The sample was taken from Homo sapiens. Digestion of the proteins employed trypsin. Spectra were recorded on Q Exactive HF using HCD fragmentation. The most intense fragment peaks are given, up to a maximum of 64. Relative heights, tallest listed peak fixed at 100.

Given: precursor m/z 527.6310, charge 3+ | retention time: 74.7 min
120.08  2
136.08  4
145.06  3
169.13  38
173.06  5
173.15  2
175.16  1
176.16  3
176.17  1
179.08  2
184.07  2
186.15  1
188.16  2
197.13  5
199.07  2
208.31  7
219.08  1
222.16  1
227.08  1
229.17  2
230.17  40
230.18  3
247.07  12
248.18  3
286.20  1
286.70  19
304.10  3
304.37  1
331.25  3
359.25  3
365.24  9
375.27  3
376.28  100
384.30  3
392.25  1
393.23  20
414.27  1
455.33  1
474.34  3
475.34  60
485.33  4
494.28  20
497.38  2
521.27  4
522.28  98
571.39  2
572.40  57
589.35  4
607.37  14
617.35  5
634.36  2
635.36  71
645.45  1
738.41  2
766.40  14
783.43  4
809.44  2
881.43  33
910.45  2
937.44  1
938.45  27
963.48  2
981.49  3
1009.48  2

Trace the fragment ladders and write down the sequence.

The precursor's neutral mass is 1579.871 Da, given m/z 527.6310 and charge 3+.

From the C-terminus, the y series, with water plus one proton (19.018) as its origin:
y1 376.28: +357.26 = K(+229.16)
y2 475.34: +99.06 = V
y3 572.40: +97.06 = P
From the final y ion to the whole peptide (MH+): 1008.48 = unidentified residues

The b series is read from the N-terminus and starts from a proton (1.007):
b1 393.23: +392.22 = Y with the terminal +229.16
b2 522.28: +129.05 = E
b3 635.36: +113.08 = L/I
b4 766.40: +131.04 = M
b5 881.43: +115.03 = D
b6 938.45: +57.02 = G
b7 1009.48: +71.03 = A
From the final b ion to the whole peptide (MH+ minus water): 553.39 = unidentified residues

The peptide that matches is [TMT6plex]-YEIMDGAPVK[TMT6plex], with a calculated mass of 1579.869 Da. The mass differences alone cannot distinguish L from I.

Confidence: 99%
Ion assignments: [(136.08, "Imm-Y"), (145.06, "int DG-CO"), (169.13, "int PV-CO"), (173.06, "int DG"), (197.13, "int PV"), (219.08, "int MD-CO"), (230.17, "cleaved tag"), (247.07, "int MD"), (286.70, "y3^2"), (304.10, "int MDG"), (359.25, "y1-NH3"), (365.24, "a1"), (376.28, "y1"), (393.23, "b1"), (475.34, "y2"), (494.28, "a2"), (522.28, "b2"), (572.40, "y3"), (607.37, "a3"), (617.35, "b3-H2O"), (635.36, "b3"), (738.41, "a4"), (766.40, "b4"), (881.43, "b5"), (910.45, "a6"), (938.45, "b6"), (981.49, "a7"), (1009.48, "b7")]